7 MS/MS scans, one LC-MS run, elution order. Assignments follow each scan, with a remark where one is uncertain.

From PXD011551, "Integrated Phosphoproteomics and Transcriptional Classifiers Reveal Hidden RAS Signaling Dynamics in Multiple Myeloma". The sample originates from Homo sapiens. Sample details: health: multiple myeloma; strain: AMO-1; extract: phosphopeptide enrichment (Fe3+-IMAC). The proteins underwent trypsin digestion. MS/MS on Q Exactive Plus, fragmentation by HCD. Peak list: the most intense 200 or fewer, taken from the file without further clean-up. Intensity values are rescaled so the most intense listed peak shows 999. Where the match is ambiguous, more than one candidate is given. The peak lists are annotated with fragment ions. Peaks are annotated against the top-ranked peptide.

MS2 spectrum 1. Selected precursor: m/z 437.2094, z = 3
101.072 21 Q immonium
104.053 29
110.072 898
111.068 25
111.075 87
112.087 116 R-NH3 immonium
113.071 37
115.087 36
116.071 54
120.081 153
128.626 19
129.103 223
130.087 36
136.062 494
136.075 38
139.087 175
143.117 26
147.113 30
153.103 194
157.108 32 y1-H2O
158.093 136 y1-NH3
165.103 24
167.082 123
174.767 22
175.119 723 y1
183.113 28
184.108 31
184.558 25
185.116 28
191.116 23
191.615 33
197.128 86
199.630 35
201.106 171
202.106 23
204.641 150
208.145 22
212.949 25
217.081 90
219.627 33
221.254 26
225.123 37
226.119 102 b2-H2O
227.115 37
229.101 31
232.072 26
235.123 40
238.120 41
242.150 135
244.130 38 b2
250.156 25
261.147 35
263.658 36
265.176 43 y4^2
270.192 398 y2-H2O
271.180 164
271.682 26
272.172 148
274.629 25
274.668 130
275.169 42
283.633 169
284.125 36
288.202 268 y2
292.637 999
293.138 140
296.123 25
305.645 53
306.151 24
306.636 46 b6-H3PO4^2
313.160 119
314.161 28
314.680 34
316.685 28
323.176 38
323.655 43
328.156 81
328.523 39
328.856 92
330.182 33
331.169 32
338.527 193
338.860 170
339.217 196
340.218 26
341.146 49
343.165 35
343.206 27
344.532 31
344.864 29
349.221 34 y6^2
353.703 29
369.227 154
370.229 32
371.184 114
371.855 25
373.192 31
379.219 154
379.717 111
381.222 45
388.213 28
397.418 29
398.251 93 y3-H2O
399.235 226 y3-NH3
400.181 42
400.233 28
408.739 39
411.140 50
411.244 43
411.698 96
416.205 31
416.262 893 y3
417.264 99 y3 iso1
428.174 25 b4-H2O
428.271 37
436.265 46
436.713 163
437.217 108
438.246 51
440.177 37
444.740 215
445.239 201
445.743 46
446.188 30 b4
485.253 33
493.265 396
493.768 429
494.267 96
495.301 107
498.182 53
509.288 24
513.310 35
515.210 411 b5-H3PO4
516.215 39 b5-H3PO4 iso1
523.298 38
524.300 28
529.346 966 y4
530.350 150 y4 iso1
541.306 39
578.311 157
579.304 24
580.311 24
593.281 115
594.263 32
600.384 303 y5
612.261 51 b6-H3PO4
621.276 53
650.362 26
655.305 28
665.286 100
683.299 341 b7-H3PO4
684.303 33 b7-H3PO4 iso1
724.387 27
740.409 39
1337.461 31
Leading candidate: DKSDS[Phospho]PAIQLR (very strong)
Bond coverage: 8 of 10 | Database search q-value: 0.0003 | Protein: Paired amphipathic helix protein Sin3a (SIN3A, Q96ST3)

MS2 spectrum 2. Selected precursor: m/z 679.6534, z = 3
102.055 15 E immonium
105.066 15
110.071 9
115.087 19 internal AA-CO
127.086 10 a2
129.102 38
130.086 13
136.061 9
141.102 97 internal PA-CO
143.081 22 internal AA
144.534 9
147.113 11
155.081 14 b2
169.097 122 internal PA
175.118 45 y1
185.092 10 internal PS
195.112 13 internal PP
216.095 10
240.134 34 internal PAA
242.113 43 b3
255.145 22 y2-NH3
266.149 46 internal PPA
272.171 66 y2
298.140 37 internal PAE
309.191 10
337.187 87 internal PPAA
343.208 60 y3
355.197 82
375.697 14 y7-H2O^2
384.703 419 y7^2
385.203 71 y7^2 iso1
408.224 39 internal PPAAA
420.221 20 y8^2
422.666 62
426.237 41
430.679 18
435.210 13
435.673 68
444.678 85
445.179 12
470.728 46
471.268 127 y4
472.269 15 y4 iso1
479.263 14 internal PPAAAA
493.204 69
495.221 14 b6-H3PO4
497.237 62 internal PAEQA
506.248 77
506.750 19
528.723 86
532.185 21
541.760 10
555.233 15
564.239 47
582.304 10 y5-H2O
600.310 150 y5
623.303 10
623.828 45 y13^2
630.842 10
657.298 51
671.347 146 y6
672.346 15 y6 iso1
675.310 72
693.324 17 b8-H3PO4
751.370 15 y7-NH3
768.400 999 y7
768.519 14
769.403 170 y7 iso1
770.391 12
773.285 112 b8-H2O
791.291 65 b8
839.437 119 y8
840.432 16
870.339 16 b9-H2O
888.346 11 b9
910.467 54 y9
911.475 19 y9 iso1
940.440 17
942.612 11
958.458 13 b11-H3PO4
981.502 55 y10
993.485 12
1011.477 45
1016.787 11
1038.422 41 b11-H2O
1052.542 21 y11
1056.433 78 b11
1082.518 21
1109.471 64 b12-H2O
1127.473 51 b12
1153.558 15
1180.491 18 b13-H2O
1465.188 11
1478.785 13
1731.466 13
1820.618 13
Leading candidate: GPSPSS[Phospho]PTPPAAAAPAEQAPR (moderate); GPSPS[Phospho]SPTPPAAAAPAEQAPR (very weak)
Protein: Glucocorticoid-induced transcript 1 protein (GLCCI1, Q86VQ1)

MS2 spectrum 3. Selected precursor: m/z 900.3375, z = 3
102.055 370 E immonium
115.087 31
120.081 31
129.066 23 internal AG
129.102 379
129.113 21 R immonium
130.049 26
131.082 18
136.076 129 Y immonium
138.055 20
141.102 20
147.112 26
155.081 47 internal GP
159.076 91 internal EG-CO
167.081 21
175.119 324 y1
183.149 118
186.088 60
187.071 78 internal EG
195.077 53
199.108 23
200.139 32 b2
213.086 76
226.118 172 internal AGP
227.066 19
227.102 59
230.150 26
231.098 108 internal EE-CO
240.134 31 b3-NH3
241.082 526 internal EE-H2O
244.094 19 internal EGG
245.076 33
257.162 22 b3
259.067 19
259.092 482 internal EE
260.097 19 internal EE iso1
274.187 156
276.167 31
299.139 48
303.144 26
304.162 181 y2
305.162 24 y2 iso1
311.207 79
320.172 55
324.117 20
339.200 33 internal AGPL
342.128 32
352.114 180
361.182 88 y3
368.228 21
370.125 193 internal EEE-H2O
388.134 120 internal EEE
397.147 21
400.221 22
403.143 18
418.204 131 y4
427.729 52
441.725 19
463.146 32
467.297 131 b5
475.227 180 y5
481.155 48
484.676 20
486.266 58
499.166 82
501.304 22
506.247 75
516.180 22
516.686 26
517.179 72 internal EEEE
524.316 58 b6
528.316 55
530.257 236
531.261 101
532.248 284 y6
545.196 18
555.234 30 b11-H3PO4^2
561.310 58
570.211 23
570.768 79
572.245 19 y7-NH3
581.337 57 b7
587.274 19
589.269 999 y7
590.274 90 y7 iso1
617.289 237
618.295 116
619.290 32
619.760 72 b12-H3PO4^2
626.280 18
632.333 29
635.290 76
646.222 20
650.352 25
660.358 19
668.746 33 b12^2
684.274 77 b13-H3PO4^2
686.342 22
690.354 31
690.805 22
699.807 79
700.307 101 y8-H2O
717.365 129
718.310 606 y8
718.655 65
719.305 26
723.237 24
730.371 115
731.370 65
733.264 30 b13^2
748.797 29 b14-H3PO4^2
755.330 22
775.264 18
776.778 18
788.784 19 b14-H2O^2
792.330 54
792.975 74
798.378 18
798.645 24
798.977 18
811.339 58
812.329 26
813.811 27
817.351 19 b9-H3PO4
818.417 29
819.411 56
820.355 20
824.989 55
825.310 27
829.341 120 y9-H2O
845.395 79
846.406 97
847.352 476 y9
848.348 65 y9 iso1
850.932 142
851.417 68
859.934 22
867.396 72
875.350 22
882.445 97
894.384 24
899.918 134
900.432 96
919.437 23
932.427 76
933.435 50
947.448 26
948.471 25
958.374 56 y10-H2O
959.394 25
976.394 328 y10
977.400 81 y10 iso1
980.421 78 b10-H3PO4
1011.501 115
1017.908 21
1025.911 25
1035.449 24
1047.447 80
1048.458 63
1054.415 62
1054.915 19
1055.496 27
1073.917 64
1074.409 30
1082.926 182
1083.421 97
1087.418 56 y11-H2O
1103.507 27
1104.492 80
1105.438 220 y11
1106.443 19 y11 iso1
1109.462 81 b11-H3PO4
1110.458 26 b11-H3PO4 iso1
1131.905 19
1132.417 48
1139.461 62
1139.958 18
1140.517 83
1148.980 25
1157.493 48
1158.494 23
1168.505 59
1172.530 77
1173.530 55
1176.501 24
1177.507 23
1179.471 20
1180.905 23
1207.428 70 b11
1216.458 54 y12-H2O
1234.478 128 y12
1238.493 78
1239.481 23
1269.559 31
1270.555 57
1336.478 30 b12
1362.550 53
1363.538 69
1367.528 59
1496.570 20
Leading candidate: KAGPLGGS[Phospho]S[Phospho]YEEEEEEEEGGGGGER (moderate); KAGPLGGS[Phospho]SY[Phospho]EEEEEEEEGGGGGER (very weak); KAGPLGGSS[Phospho]Y[Phospho]EEEEEEEEGGGGGER (very weak)
Protein: Nectin-1 (NECTIN1, Q15223)

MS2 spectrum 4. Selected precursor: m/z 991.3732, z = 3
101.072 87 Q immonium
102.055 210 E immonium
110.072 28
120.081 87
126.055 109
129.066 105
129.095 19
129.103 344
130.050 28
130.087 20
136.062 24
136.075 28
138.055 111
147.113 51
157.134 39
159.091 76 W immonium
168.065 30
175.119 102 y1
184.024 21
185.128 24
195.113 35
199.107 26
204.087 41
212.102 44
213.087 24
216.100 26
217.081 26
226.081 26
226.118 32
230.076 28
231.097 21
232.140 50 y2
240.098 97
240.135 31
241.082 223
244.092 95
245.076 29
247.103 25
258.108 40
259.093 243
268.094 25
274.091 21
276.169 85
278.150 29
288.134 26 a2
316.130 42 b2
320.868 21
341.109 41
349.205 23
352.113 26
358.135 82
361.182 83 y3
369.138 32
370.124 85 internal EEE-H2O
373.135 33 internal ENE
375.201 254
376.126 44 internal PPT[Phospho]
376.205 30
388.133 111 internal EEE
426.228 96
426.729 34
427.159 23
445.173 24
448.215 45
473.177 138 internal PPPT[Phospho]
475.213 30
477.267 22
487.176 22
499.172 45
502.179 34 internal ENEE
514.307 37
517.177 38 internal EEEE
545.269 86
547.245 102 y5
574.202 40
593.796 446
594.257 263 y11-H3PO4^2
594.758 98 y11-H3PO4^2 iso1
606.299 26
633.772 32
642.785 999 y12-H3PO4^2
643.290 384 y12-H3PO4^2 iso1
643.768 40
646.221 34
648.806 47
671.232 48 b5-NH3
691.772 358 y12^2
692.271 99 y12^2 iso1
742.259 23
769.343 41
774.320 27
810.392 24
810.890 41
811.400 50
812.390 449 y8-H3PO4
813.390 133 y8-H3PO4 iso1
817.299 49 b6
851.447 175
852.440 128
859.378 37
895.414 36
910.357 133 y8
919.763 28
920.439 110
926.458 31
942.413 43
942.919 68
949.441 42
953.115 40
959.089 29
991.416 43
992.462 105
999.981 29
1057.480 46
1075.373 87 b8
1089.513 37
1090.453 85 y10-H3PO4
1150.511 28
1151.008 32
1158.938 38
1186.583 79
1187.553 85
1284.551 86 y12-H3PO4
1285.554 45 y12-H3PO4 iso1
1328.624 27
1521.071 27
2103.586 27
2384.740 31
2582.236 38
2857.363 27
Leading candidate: WENEEEEEEEEQPPPT[Phospho]PVS[Phospho]GEEGR (strong)
Bond coverage: 9 of 23 | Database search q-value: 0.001 | Protein: Voltage-gated hydrogen channel 1 (HVCN1, Q96D96)

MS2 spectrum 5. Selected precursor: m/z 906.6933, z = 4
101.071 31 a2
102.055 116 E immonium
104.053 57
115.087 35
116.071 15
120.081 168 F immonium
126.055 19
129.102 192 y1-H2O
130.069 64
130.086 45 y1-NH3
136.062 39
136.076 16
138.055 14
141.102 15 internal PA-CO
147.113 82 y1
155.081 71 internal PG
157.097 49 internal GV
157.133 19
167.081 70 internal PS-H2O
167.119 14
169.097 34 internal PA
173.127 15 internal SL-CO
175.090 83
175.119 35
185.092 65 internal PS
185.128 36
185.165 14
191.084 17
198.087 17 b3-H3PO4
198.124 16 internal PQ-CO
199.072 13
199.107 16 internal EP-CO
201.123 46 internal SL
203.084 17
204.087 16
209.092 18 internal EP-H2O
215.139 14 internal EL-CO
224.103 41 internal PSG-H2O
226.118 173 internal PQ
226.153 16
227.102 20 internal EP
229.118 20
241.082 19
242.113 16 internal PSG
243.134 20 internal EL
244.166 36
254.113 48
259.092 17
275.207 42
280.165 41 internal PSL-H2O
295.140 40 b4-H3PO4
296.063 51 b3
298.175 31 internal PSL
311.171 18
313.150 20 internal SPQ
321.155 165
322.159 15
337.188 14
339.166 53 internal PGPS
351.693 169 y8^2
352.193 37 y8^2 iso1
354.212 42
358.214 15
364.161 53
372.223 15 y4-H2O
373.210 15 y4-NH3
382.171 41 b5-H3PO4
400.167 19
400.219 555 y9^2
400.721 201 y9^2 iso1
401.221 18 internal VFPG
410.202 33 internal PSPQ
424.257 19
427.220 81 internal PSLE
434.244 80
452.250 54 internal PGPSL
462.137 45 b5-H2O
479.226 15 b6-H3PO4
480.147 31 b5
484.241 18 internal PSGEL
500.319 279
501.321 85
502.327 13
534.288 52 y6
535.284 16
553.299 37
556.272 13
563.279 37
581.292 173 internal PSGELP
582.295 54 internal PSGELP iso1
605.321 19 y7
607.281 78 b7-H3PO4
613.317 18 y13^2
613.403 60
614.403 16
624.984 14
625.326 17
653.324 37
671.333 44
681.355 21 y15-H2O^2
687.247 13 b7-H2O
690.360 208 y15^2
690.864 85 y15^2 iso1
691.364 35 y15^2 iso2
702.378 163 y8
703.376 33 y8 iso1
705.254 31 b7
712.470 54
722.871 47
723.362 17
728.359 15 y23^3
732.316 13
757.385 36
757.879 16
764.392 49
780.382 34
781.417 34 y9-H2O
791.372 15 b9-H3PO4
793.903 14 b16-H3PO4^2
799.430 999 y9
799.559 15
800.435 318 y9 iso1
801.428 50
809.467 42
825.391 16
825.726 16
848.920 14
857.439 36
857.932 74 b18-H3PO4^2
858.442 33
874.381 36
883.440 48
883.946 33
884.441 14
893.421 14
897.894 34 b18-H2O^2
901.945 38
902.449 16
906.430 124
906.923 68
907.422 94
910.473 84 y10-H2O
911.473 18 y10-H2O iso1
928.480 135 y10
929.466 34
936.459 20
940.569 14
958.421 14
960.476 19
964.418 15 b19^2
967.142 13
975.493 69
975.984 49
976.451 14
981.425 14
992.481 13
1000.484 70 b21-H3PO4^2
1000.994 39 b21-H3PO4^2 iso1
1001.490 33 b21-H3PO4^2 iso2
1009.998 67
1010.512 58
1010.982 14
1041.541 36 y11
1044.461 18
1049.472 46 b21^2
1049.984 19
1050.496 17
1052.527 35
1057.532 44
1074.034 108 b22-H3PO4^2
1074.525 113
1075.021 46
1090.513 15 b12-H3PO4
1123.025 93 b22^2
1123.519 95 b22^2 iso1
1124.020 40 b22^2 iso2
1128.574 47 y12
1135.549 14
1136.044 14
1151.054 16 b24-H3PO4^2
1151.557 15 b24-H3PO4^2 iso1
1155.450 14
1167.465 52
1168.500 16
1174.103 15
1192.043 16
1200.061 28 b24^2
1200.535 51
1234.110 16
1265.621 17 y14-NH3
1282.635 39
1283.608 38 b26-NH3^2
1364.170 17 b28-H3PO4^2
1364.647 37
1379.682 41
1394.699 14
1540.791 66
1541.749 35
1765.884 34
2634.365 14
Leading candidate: AGS[Phospho]PSPQPSGELPRKDGADAVFPGPSLEPPAGSSGVK (moderate); AGSPS[Phospho]PQPSGELPRKDGADAVFPGPSLEPPAGSSGVK (very weak)
Protein: Rho GTPase-activating protein 45 (ARHGAP45, Q92619)

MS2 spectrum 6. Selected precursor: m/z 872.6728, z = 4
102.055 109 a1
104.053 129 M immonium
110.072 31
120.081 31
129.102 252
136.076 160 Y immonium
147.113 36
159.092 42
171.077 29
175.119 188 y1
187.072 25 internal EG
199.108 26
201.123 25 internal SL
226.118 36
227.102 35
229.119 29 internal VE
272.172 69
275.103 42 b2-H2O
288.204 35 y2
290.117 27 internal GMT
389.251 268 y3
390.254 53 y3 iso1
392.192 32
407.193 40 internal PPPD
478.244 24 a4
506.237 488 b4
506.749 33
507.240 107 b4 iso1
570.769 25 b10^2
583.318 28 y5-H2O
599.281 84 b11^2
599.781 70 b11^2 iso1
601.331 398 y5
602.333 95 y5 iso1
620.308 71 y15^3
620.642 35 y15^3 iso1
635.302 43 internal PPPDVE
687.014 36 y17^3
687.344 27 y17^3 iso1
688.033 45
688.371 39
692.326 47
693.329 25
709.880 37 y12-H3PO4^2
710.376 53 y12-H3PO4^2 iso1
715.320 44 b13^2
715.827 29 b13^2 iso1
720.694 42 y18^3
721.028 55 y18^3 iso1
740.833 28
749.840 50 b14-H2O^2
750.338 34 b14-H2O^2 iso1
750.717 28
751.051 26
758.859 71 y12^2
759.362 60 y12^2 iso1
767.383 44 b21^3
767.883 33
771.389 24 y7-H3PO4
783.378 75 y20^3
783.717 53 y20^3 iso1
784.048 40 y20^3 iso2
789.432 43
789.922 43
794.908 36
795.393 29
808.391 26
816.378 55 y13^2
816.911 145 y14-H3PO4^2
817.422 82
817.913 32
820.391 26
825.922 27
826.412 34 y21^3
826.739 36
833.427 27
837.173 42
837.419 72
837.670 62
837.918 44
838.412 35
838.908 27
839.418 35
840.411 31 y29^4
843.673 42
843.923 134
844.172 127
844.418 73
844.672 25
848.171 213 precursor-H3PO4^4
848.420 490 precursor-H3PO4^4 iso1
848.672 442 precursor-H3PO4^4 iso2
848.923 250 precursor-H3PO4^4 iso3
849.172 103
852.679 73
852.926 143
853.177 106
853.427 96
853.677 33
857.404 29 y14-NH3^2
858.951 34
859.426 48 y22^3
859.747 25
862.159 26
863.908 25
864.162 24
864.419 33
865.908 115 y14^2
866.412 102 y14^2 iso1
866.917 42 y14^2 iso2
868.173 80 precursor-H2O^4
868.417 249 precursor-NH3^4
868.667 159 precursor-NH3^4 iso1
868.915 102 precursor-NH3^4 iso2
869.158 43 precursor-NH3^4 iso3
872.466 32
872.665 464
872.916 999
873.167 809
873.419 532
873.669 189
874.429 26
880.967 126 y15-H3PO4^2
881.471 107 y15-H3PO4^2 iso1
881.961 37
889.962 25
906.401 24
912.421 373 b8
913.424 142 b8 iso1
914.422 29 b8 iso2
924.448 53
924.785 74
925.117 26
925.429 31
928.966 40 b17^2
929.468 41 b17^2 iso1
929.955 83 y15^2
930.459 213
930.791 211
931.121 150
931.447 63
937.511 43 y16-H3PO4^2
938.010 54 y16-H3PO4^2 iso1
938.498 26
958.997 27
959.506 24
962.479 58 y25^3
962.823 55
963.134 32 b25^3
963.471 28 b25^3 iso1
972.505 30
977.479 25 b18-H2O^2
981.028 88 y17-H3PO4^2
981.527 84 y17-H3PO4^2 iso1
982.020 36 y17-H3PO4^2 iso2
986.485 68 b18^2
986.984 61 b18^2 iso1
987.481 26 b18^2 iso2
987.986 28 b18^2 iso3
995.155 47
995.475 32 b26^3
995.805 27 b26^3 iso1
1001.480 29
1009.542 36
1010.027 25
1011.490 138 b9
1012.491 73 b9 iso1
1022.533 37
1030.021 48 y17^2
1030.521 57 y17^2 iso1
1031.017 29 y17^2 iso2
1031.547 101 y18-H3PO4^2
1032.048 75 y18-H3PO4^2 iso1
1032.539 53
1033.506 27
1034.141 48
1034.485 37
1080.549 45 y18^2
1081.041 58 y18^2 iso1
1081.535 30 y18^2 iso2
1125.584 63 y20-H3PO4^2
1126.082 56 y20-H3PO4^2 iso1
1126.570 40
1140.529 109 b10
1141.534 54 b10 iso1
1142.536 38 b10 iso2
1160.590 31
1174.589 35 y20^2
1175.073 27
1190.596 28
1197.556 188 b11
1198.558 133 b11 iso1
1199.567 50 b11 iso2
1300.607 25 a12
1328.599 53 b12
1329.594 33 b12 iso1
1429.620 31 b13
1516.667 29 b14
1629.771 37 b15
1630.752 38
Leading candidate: [Acetyl]-SYGRPPPDVEGMTSLKVDNLTYRTS[Phospho]PDTLR (moderate); [Acetyl]-SYGRPPPDVEGMTSLKVDNLTYRT[Phospho]SPDTLR (very weak); [Acetyl]-SYGRPPPDVEGMTSLKVDNLT[Phospho]YRTSPDTLR (very weak)
Protein: Serine/arginine-rich splicing factor 2 (SRSF2, Q01130)

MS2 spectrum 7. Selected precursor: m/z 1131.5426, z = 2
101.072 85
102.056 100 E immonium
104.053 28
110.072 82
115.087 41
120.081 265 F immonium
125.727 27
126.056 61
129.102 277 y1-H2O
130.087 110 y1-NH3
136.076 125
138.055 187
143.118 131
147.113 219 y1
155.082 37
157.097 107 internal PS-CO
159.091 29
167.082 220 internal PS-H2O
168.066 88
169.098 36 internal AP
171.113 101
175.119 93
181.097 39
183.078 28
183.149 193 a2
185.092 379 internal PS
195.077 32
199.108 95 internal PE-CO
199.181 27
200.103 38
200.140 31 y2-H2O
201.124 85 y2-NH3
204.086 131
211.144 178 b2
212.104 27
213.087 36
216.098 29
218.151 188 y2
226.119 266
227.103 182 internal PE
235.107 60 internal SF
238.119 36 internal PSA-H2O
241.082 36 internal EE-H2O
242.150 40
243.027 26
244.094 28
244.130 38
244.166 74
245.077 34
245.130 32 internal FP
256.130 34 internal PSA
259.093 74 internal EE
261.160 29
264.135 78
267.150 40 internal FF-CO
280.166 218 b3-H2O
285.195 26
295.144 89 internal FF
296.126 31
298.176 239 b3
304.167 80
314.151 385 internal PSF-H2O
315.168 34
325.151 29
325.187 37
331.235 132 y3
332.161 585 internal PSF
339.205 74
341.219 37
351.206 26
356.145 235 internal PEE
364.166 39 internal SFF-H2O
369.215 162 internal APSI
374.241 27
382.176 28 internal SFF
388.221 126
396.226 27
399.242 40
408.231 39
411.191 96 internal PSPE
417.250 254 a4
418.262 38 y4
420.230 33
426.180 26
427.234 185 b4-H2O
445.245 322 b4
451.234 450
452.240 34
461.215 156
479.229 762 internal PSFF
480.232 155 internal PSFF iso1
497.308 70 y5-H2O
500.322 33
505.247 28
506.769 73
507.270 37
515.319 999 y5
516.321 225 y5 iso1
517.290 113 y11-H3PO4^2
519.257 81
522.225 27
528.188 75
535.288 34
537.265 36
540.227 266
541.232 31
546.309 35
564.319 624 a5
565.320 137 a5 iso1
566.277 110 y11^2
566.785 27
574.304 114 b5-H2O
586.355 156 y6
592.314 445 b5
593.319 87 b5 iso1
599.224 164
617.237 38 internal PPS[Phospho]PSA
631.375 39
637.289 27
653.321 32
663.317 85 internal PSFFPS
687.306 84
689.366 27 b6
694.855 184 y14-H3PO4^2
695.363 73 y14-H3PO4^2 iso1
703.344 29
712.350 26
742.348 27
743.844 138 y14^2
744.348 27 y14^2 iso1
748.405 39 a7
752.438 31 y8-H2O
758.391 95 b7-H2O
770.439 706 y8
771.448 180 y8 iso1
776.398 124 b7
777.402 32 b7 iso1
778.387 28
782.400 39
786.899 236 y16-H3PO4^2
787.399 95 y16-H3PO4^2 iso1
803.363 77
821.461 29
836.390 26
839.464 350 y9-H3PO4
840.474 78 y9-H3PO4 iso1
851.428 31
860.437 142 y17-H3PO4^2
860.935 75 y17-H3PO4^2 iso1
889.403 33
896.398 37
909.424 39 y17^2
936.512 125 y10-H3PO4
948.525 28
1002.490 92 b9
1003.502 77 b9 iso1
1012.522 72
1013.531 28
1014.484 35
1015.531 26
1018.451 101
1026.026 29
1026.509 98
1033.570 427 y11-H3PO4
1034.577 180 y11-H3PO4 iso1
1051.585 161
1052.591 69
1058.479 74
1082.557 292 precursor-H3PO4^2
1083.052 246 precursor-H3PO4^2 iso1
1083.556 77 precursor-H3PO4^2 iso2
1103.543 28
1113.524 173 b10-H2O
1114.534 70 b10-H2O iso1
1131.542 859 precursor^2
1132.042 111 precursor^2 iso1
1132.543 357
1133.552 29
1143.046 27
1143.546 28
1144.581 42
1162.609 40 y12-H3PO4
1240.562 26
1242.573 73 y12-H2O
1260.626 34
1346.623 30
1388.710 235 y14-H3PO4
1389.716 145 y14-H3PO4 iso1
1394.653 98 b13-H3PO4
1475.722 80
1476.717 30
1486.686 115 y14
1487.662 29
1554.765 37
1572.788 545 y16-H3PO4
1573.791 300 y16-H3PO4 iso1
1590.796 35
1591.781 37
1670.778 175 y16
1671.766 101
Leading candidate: IPSFFPSPEEPPS[Phospho]PSAPSIAK (very strong)
Bond coverage: 15 of 20 | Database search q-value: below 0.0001 | Protein: A-kinase anchor protein 13 (AKAP13, Q12802)